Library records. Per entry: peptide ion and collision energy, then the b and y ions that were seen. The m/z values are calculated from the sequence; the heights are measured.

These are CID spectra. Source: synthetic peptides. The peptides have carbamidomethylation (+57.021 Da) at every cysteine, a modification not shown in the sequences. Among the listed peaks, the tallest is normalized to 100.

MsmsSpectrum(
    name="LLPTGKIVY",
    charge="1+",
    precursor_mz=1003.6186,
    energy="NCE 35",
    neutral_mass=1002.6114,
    masses=np.array([281.150, 324.228, 394.234, 425.276, 482.297, 522.329, 579.350, 610.392, 680.398, 723.476, 777.451, 822.545, 890.535]),
    heights=np.array([1, 1, 1, 1, 3, 2, 4, 14, 1, 77, 69, 100, 1]),
    label=["y2", "b3", "y3", "b4", "b5", "y4", "y5", "b6", "y6", "b7", "y7", "b8", "y8"]
)

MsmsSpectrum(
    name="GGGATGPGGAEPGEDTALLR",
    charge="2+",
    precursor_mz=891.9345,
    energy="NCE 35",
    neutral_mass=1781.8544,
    masses=np.array([288.203, 344.156, 401.178, 401.287, 472.324, 498.231, 555.252, 573.372, 586.301, 612.274, 643.323, 683.311, 688.399, 691.849, 720.360, 770.884, 806.402, 812.353, 817.441, 834.913, 863.424, 874.463, 909.406, 966.428, 971.516, 1095.470, 1100.558, 1171.595, 1210.497, 1228.617, 1285.638, 1311.545, 1382.582, 1382.691, 1439.713, 1495.666, 1540.760, 1608.750, 1668.819]),
    heights=np.array([3, 1, 3, 3, 3, 1, 3, 8, 1, 3, 1, 6, 7, 26, 28, 26, 9, 22, 8, 8, 10, 24, 1, 1, 100, 3, 27, 10, 4, 11, 3, 4, 17, 17, 8, 3, 2, 4, 1]),
    label=["y2", "b5", "b6", "y3", "y4", "b7", "b8", "y5", "y11(2+)", "b9", "y13(2+)", "b10", "y6", "y14(2+)", "y15(2+)", "y16(2+)", "y17(2+)", "b11", "y7", "y18(2+)", "y19(2+)", "y8", "b12", "b13", "y9", "b14", "y10", "y11", "b15", "y12", "y13", "b16", "b17", "y14", "y15", "b18", "y16", "b19", "y18"]
)

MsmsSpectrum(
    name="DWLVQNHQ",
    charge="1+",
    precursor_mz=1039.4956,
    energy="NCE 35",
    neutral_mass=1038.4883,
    masses=np.array([302.114, 398.178, 415.198, 514.266, 526.237, 625.305, 642.325, 738.389, 756.367, 893.426, 924.469]),
    heights=np.array([3, 13, 9, 7, 15, 23, 4, 26, 10, 100, 90]),
    label=["b2", "y3", "b3", "b4", "y4", "y5", "b5", "y6", "b6", "b7", "y7"]
)

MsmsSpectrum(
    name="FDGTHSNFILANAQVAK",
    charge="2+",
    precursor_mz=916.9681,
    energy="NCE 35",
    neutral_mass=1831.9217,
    masses=np.array([317.218, 421.172, 445.277, 464.285, 510.233, 516.314, 537.819, 558.231, 566.775, 602.293, 630.357, 638.356, 645.263, 659.315, 701.394, 706.886, 757.410, 759.306, 785.920, 808.397, 814.478, 843.434, 843.915, 906.374, 927.562, 1019.458, 1074.631, 1132.542, 1188.674, 1203.579, 1275.706, 1317.622, 1388.659, 1412.765, 1513.812, 1516.718, 1570.834, 1615.786, 1685.861, 1686.823]),
    heights=np.array([4, 1, 7, 1, 1, 8, 2, 12, 1, 1, 33, 3, 13, 2, 46, 37, 6, 22, 100, 7, 67, 12, 12, 20, 34, 49, 31, 35, 36, 30, 51, 11, 10, 6, 1, 9, 1, 12, 1, 4]),
    label=["y3", "b4", "y4", "y9(2+)", "b9(2+)", "y5", "y10(2+)", "b5", "b10(2+)", "b11(2+)", "y6", "y12(2+)", "b6", "b12(2+)", "y7", "y13(2+)", "y14(2+)", "b7", "y15(2+)", "b15(2+)", "y8", "y16(2+)", "b16(2+)", "b8", "y9", "b9", "y10", "b10", "y11", "b11", "y12", "b12", "b13", "y13", "y14", "b14", "y15", "b15", "y16", "b16"]
)

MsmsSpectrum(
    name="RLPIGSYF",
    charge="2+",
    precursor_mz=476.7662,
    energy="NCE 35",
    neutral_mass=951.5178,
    masses=np.array([166.086, 240.668, 270.192, 312.695, 329.150, 367.245, 394.227, 416.182, 480.329, 537.351, 586.287, 624.383, 683.340, 787.446, 796.424]),
    heights=np.array([35, 1, 10, 2, 53, 2, 14, 5, 1, 7, 1, 60, 12, 100, 1]),
    label=["y1", "b4(2+)", "b2", "b6(2+)", "y2", "b3", "b7(2+)", "y3", "b4", "b5", "y5", "b6", "y6", "b7", "y7"]
)

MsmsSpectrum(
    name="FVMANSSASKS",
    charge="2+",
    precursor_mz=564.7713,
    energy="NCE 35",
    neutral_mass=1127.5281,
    masses=np.array([234.145, 240.127, 247.144, 321.177, 376.183, 378.185, 392.214, 441.703, 449.222, 479.246, 491.237, 512.250, 566.278, 650.297, 680.321, 737.329, 751.358, 808.366, 882.399, 895.398, 981.467, 1023.493]),
    heights=np.array([3, 1, 28, 5, 1, 13, 4, 16, 9, 7, 2, 34, 1, 4, 19, 2, 28, 5, 100, 10, 2, 2]),
    label=["y2", "y5(2+)", "b2", "y3", "y8(2+)", "b3", "y4", "y9(2+)", "b4", "y5", "y10(2+)", "b10(2+)", "y6", "b6", "y7", "b7", "y8", "b8", "y9", "b9", "y10", "b10"]
)

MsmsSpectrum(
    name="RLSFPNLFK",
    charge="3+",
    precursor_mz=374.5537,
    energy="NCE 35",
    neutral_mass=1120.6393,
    masses=np.array([147.113, 204.136, 252.650, 261.158, 270.192, 294.181, 301.176, 309.684, 357.224, 358.198, 383.218, 407.265, 414.740, 426.734, 483.276, 488.274, 504.293, 521.308, 601.346, 618.361, 715.389, 765.429, 828.473]),
    heights=np.array([7, 1, 4, 8, 5, 7, 23, 100, 32, 18, 2, 10, 8, 1, 1, 14, 70, 17, 11, 34, 3, 1, 1]),
    label=["y1", "y3(2+)", "b4(2+)", "y4(2+)", "b2", "y2", "b5(2+)", "y5(2+)", "b3", "b6(2+)", "y6(2+)", "y3", "b7(2+)", "y7(2+)", "y8(2+)", "b8(2+)", "b4", "y4", "b5", "y5", "b6", "y6", "b7"]
)